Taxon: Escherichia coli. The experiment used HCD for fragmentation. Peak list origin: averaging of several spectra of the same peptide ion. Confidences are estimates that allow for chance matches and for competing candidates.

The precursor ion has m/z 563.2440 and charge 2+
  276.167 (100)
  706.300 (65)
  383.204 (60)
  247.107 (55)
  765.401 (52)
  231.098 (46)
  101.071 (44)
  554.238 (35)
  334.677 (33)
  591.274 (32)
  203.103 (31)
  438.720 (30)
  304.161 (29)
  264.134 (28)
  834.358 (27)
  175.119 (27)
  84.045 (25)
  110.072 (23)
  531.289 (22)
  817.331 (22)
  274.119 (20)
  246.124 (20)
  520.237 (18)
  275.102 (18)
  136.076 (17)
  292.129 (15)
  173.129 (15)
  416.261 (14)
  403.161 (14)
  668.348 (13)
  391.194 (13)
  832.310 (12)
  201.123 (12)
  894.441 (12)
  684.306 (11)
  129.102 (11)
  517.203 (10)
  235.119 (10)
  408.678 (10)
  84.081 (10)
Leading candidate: QYQN(deam)AEDTR
Est. probability: 99%
Formula: C45H68N14O20; From protein: NADH-quinone oxidoreductase subunit G (nuoG, P33602); Residues: 52-60; Taxon: Escherichia coli; Order not fixed by the main ion series: Q1-Y2
Peak assignments:
| m/z | ion |
|---|---|
| 175.119 | y1 |
| 276.167 | y2 |
| 391.194 | y3 |
| 520.237 | y4 |
| 591.274 | y5 |
| 706.300 | y6 |
| 834.358 | y7 |
| 292.129 | b2 |
| 817.331 | y7-NH3 |
| 408.678 | y7-H2O++ |
| 274.119 | b2-H2O |
| 275.102 | b2-NH3 |
| 403.161 | b3-NH3 |
| 517.203 | b4-H2O |
| 832.310 | b7-H2O |
| 101.071 | a1 |
| 264.134 | a2 |
| 554.238 | parent-H2O++ |
| 84.045 | E-H2O immonium |
| 136.076 | Y immonium |